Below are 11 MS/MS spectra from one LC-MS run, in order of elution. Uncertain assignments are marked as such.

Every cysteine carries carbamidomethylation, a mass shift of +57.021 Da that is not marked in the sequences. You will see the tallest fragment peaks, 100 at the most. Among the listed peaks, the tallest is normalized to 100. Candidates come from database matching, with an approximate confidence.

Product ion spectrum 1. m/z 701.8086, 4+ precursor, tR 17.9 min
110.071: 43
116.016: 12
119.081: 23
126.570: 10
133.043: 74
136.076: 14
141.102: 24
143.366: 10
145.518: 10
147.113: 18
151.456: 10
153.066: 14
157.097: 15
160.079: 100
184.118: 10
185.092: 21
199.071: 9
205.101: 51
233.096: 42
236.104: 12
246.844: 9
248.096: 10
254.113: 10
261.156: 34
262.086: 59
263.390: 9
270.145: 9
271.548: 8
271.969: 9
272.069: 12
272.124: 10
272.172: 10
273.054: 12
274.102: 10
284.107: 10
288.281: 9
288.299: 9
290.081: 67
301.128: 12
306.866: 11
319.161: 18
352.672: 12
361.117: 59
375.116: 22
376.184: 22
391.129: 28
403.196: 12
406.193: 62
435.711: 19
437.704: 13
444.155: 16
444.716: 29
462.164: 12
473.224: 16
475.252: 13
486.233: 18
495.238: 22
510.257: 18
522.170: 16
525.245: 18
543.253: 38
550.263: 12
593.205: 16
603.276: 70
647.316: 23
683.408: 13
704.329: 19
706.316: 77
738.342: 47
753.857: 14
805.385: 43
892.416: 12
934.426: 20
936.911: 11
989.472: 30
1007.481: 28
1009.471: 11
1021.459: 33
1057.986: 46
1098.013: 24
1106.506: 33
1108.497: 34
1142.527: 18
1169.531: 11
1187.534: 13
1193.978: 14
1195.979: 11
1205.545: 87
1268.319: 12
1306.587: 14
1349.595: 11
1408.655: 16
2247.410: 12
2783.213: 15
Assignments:
147.113 y1 +K
319.161 y3 +GD
406.193 y4 +S
543.253 y5 +H
706.316 y6 +Y
805.385 y7 +V
403.196 y7^2+
934.426 y8 +E
1021.459 y9 +S
1108.497 y10 +S
1205.545 y11 +P
603.276 y11^2+
1306.587 y12 +T
704.329 y13^2+ +T
1057.986 y20^2+
1106.506 y21^2+ +P
233.096 b2 +MT
522.170 b4 +CE
593.205 b5 +A
525.245 y5-H2O
1187.534 y11-H2O
375.116 b3-H2O
205.101 a2
157.097 internal PS-CO
185.092 internal PS
254.113 internal PSS-H2O
262.086 internal TC
272.069 internal CE-H2O
272.124 internal PSS
290.081 internal CE
301.128 internal YH
361.117 internal CEA
391.129 internal TCE
462.164 internal TCEA
510.257 internal PPSVE
550.263 internal PSVEH
647.316 internal PPSVEH
110.071 Imm-H
133.043 Imm-C(cam)
136.076 Imm-Y
Call: MTCEAPPSVEHGTTTPSSEVYHSGDK [99%]
Intensity explained: 59%
Bonds covered: 16 of 25
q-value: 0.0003
Precursor neutral mass: 2803.205 Da

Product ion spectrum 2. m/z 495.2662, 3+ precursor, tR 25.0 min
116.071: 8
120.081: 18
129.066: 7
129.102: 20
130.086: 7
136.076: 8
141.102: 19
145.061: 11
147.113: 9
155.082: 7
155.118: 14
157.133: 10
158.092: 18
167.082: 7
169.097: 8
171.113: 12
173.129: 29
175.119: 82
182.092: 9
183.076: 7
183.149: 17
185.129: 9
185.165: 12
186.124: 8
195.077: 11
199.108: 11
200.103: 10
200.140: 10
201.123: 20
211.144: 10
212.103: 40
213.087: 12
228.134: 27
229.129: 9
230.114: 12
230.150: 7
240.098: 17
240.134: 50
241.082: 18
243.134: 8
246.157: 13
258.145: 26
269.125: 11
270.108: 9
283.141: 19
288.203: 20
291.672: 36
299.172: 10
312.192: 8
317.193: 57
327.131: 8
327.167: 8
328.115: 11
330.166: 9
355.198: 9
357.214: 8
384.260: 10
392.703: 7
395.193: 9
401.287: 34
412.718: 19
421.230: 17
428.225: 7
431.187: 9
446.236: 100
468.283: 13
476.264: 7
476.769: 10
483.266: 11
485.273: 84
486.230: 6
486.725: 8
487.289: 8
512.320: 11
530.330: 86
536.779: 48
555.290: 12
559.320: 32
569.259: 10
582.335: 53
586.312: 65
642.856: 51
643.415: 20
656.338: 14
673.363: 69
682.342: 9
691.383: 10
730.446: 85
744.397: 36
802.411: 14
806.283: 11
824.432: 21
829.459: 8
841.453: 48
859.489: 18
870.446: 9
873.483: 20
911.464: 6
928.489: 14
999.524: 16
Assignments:
175.119 y1 +R
246.157 y2 +A
317.193 y3 +A
446.236 y4 +E
559.320 y5 +L
673.363 y6 +N
744.397 y7 +A
841.453 y8 +P
421.230 y8^2+
928.489 y9 +S
999.524 y10 +A
476.264 y14^3+
145.061 b2 +GS
258.145 b3 +L
357.214 b4 +V
485.273 b5 +Q
158.092 y1-NH3
229.129 y2-NH3
428.225 y4-H2O
656.338 y6-NH3
824.432 y8-NH3
412.718 y8-NH3^2+
911.464 y9-NH3
555.290 y11-H2O^2+
240.134 b3-H2O
230.150 a3
283.141 internal PAN
299.172 internal VQA
327.167 internal ASPA
Call: GSLVQASPANLEAAR [99%]
Intensity explained: 40%
Bonds covered: 14 of 14
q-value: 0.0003
Precursor neutral mass: 1482.777 Da
Probable second peptide in the scan: QESLELIR [z=2] - y2 288.203, y3 401.287, y4 530.330, y5 643.415, y6 730.446, y7 859.489

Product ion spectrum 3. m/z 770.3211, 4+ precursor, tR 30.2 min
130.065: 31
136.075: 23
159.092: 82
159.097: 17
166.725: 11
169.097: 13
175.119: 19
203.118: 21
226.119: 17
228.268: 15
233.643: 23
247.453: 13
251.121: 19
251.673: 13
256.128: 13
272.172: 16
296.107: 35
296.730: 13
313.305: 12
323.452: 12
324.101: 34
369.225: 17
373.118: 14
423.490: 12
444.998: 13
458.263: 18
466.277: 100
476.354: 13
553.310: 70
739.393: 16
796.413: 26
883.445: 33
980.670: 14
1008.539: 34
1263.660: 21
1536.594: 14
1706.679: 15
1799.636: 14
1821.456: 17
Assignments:
175.119 y1 +R
272.172 y2 +P
369.225 y3 +P
466.277 y4 +P
233.643 y4^2+
553.310 y5 +S
739.393 y6 +W
796.413 y7 +G
883.445 y8 +S
324.101 b2 +CY
296.107 a2
136.075 Imm-Y
159.092 Imm-W
Call: CYEGYSLQNDQNTMTCTESGWSPPPR [90%]
Intensity explained: 54%
Bonds covered: 9 of 25
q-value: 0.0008
Precursor neutral mass: 3077.255 Da

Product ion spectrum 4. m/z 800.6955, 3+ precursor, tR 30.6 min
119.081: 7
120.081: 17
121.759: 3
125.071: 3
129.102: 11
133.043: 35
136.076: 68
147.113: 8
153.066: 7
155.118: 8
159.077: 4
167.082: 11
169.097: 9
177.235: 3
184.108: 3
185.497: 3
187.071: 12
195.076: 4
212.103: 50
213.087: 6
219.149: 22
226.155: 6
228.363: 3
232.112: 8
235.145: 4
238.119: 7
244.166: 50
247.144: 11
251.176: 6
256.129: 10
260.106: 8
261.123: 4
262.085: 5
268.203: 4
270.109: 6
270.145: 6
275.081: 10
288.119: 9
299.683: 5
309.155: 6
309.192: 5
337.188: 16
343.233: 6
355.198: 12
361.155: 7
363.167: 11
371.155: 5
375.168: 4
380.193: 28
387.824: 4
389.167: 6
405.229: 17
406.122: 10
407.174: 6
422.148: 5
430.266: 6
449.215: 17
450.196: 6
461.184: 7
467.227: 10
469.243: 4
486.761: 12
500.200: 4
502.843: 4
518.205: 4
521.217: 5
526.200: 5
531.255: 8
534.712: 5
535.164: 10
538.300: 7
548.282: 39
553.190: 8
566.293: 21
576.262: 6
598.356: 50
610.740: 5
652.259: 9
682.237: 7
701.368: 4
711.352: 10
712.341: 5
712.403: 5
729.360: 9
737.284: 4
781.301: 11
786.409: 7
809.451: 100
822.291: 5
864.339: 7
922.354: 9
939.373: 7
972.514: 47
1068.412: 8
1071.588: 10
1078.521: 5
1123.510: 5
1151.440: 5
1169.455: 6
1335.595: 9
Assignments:
147.113 y1 +K
244.166 y2 +P
343.233 y3 +V
430.266 y4 +S
598.356 y6 +PA
299.683 y6^2+
712.403 y7 +N
809.451 y8 +P
405.229 y8^2+
972.514 y9 +Y
486.761 y9^2+
1071.588 y10 +V
247.144 b2 +VF
407.174 b3 +C
521.217 b4 +N
652.259 b5 +M
781.301 b6 +E
939.373 b8 +TG
1068.412 b9 +E
1169.455 b10 +T
129.102 y1-H2O
226.155 y2-H2O
389.167 b3-H2O
864.339 b7-H2O
1151.440 b10-H2O
219.149 a2
159.077 internal TG
169.097 internal PA
184.108 internal PN-CO
187.071 internal GE
212.103 internal PN
232.112 internal CV-CO
238.119 internal PAS-H2O
256.129 internal PAS
260.106 internal CV
261.123 internal YP
262.085 internal TC
270.109 internal ETG-H2O
275.081 internal CN
288.119 internal ETG
309.155 internal PNP
355.198 internal PASV
361.155 internal TCV
375.168 internal YPN
380.193 internal PNPA
406.122 internal CNM
422.148 internal FCN
467.227 internal PNPAS
535.164 internal CNME
553.190 internal FCNM
566.293 internal PNPASV
120.081 Imm-F
133.043 Imm-C(cam)
136.076 Imm-Y
Call: VFCNMETGETCVYPNPASVPK [99%]
Intensity explained: 72%
Bonds covered: 17 of 20
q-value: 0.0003
Precursor neutral mass: 2399.065 Da

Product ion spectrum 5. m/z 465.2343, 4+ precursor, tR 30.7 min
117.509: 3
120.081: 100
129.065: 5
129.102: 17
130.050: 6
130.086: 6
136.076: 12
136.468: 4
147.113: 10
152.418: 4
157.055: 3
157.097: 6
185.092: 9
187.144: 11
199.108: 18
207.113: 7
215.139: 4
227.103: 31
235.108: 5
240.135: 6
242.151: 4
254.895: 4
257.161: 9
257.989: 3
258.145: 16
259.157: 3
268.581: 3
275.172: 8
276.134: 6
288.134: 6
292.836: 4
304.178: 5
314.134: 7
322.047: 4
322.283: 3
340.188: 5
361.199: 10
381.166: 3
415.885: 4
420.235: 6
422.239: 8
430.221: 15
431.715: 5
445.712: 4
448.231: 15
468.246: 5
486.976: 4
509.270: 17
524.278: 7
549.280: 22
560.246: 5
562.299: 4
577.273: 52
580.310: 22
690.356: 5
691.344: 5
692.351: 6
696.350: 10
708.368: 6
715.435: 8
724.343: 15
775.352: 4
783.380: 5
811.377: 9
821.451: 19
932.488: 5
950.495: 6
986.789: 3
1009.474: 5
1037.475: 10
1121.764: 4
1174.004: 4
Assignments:
147.113 y1 +K
275.172 y2 +Q
422.239 y3 +F
509.270 y4 +S
580.310 y5 +A
708.368 y6 +Q
821.451 y7 +L
950.495 y8 +E
524.278 y9^2+ +P
304.178 b2 +RF
361.199 b3 +G
448.231 b4 +S
577.273 b5 +E
724.343 b6 +F
811.377 b7 +S
1037.475 b9 +PE
129.102 y1-H2O
130.086 y1-NH3
257.161 y2-H2O
258.145 y2-NH3
562.299 y5-H2O
690.356 y6-H2O
691.344 y6-NH3
932.488 y8-H2O
430.221 b4-H2O
560.246 b5-NH3
445.712 b8-H2O^2+
783.380 b14-H2O^2+
420.235 a4
549.280 a5
696.350 a6
1009.474 a9
157.097 internal SP-CO
185.092 internal SP
199.108 internal PE-CO
207.113 internal FS-CO
227.103 internal PE
235.108 internal FS
242.151 internal LQ
276.134 internal FQ
314.134 internal SPE
340.188 internal PEL
468.246 internal PELQ
120.081 Imm-F
Call: RFGSEFSPELQASFQK [99%]
Intensity explained: 81%
Bonds covered: 14 of 15
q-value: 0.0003
From protein: Hemoglobin fetal subunit beta (P02081)
Organism: Bos taurus
Precursor neutral mass: 1856.908 Da

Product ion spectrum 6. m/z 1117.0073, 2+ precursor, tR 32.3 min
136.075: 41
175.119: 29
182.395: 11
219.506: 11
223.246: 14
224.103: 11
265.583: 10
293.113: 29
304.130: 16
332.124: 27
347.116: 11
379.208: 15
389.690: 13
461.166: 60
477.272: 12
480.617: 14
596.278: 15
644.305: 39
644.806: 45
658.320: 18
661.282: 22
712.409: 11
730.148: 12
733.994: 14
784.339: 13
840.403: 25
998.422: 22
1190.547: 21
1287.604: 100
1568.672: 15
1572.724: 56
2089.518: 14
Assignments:
175.119 y1 +R
1190.547 y10
1287.604 y11 +P
644.305 y11^2+
1572.724 y14 +PST
332.124 b3 +(-17.03)-QGY
461.166 b4 +E
661.282 b6 +LS
304.130 a3
293.113 internal YE
136.075 Imm-Y
644.806 y11^2+ isotope
Call: (-17.03)-QGYELSPSTPPSELSVQCDR [90%]
Intensity explained: 63%
Bonds covered: 6 of 19
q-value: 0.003
Precursor neutral mass: 2232.000 Da

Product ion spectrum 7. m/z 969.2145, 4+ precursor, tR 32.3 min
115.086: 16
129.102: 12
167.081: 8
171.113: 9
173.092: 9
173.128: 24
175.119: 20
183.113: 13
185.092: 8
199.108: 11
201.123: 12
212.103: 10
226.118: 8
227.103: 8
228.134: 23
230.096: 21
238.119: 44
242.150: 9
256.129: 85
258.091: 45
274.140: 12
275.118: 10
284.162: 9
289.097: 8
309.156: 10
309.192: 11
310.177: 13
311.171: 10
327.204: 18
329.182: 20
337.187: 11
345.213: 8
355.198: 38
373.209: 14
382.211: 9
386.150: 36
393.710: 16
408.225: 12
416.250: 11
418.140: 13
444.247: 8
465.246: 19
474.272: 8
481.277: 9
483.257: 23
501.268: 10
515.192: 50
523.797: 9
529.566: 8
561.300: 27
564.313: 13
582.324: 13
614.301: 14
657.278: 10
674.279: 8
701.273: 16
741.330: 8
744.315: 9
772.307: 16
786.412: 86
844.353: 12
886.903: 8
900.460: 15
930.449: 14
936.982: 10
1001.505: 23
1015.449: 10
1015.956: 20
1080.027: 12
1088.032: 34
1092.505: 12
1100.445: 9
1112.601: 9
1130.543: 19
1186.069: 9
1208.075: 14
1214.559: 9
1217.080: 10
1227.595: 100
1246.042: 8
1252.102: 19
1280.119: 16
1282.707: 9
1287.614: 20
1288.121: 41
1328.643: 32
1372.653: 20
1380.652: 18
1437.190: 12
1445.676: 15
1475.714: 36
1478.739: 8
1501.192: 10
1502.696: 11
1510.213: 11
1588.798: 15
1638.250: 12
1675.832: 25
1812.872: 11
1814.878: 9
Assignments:
175.119 y1 +R
474.272 y4 +GLE
561.300 y5 +S
786.412 y7 +PQ
393.710 y7^2+
900.460 y8 +N
1001.505 y9 +T
1130.543 y10 +E
1227.595 y11 +P
614.301 y11^2+
1328.643 y12 +T
1475.714 y13 +F
1588.798 y14 +I
1675.832 y15 +S
1812.872 y16 +H
1088.032 y19^2+ +PHQ
1252.102 y22^2+ +AQE
1287.614 y23^2+ +A
1380.652 y24^2+ +W
173.092 b2 +AT
274.140 b3 +T
373.209 b4 +V
444.247 b5 +A
501.268 b6 +G
1372.653 b25^2+
1208.075 y21-NH3^2+
256.129 b3-H2O
355.198 b4-H2O
483.257 b6-H2O
582.324 b7-H2O
345.213 a4
416.250 a5
171.113 internal VA
173.128 internal TV-CO
183.113 internal TV-H2O
199.108 internal TP
201.123 internal TV
212.103 internal NP
226.118 internal PQ
227.103 internal EP
228.134 internal VAG
230.096 internal PC-CO
258.091 internal PC
289.097 internal CQ
327.204 internal VAGV
329.182 internal TVAG
386.150 internal PCQ
418.140 internal CQE
515.192 internal PCQE
701.273 internal PCQEW
772.307 internal PCQEWA
1288.121 y23^2+ isotope
Call: ATTVAGVPCQEWAAQEPHQHSIFTPETNPQSGLER [99%]
Intensity explained: 69%
Bonds covered: 22 of 34
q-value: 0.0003
Precursor neutral mass: 3872.829 Da

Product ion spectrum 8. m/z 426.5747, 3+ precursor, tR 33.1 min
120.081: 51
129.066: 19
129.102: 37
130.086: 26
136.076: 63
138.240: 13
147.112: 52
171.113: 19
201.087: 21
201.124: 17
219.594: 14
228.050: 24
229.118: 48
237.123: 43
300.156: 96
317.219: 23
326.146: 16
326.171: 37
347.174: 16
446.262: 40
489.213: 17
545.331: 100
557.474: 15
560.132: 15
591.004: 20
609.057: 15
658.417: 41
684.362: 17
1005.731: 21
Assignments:
147.112 y1 +K
317.219 y3 +AV
446.262 y4 +E
545.331 y5 +V
658.417 y6 +I
129.066 b2 +GA
129.102 y1-H2O
130.086 y1-NH3
489.213 b5-H2O
171.113 internal AV
201.087 internal EA
201.124 internal VE-CO
229.118 internal VE
300.156 internal VEA
136.076 Imm-Y
Call: GATYNIIVEAVK [99%]
Intensity explained: 66%
Bonds covered: 6 of 11
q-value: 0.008
Precursor neutral mass: 1276.702 Da

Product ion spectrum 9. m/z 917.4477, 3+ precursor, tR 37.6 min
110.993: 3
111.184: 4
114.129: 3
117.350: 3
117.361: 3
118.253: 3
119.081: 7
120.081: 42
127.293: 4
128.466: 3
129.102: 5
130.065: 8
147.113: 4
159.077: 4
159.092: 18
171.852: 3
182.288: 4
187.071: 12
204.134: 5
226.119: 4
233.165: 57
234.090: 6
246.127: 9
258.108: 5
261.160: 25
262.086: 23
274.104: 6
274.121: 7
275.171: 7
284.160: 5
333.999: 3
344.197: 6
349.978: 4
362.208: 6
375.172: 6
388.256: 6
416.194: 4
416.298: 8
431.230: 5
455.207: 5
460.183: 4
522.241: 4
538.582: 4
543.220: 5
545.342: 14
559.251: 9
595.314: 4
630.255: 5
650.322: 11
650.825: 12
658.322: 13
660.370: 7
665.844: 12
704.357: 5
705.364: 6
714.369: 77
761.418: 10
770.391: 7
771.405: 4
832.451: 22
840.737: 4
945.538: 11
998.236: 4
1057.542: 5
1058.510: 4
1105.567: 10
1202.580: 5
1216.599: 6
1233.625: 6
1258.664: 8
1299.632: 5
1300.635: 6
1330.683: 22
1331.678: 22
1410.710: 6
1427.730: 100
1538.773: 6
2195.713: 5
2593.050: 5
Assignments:
147.113 y1 +K
416.298 y3 +LR
545.342 y4 +E
660.370 y5 +D
761.418 y6 +T
832.451 y7 +A
945.538 y8 +I
1105.567 y9 +C
1233.625 y10 +Q
1330.683 y11 +P
665.844 y11^2+
1427.730 y12 +P
714.369 y12^2+
1058.510 y18^2+
261.160 b2 +FI
362.208 b3 +T
522.241 b4 +C
129.102 y1-H2O
1216.599 y10-NH3
1410.710 y12-NH3
705.364 y12-H2O^2+
1538.773 y13-NH3
344.197 b3-H2O
233.165 a2
159.077 internal GE-CO
187.071 internal GE
226.119 internal QP
234.090 internal TC-CO
246.127 internal CI-CO
262.086 internal TC
274.104 internal SGE
274.121 internal CI
375.172 internal ITC
416.194 internal WTQ
460.183 internal SGEW
120.081 Imm-F
159.092 Imm-W
1331.678 y11 isotope
Call: FITCISGEWTQPPQCIATDELRK [99%]
Intensity explained: 73%
Bonds covered: 15 of 22
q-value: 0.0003
Precursor neutral mass: 2749.321 Da

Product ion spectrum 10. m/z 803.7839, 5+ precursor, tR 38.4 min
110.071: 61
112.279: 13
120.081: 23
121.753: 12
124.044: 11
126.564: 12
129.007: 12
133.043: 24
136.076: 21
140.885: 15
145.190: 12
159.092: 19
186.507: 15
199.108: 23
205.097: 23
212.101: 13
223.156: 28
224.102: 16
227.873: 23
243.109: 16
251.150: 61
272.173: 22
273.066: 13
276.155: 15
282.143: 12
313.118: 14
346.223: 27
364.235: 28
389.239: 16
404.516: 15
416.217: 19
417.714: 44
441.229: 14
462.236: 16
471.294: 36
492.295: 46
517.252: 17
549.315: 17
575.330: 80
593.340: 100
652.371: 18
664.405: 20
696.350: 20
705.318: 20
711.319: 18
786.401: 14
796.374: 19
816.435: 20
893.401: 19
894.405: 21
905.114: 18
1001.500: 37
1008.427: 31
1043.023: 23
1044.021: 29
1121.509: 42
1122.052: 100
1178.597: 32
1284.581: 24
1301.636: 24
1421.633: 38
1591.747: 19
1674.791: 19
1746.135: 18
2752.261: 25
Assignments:
276.155 y2 +EK
462.236 y3 +W
705.318 y5 +DQ
893.401 y7 +ST
1008.427 y8 +D
1121.509 y9 +L
1284.581 y10 +Y
1421.633 y11 +H
711.319 y11^2+
1591.747 y13 +AV
796.374 y13^2+
1001.500 y17^2+
1043.023 y18-H2O^2+
110.071 Imm-H
133.043 Imm-C(cam)
136.076 Imm-Y
159.092 Imm-W
894.405 y7 isotope
Call: (+42.01)-HLIQTPSGCGEQNMIGM(+15.99)TPTVIAVHYLDSTDQWEK [50%]; or (+42.01)-HLIQTPSGCGEQNM(+15.99)IGMTPTVIAVHYLDSTDQWEK [40%]
The fragments leave the site open.
From protein: Complement C3 (C3, Q2UVX4)
Organism: Bos taurus
Precursor neutral mass: 4013.883 Da

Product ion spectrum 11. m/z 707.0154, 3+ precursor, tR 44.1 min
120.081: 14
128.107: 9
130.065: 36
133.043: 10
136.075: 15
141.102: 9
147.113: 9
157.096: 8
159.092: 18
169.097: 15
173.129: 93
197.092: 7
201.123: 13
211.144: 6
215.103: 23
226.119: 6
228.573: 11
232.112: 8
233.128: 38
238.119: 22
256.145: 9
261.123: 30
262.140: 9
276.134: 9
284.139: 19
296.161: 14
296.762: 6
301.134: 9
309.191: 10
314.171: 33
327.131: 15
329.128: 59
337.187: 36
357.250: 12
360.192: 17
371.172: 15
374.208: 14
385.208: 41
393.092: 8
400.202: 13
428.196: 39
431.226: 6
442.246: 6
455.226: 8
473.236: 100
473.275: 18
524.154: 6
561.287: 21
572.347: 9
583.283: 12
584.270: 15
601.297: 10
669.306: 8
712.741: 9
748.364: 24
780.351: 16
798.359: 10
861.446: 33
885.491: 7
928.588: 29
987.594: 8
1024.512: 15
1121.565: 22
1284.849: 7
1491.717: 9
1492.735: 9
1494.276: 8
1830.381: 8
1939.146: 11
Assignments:
147.113 y1 +K
262.140 y2 +D
473.236 y4 +PN
601.297 y5 +Q
748.364 y6 +F
861.446 y7 +L
431.226 y7^2+
1024.512 y8 +Y
1121.565 y9 +P
561.287 y9^2+
1491.717 y12 +PWS
201.123 b2 +SI
455.226 y4-H2O
583.283 y5-H2O
584.270 y5-NH3
173.129 a2
327.131 internal PND
329.128 internal PAC
371.172 internal PWS
374.208 internal PYL
428.196 internal PACV
120.081 Imm-F
133.043 Imm-C(cam)
136.075 Imm-Y
159.092 Imm-W
Call: SIPACVPWSPYLFQPNDK [99%]
Intensity explained: 49%
Bonds covered: 10 of 17
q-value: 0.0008
Precursor neutral mass: 2118.024 Da

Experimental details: The protein sample was treated with trypsin for digestion. Recorded on Q Exactive.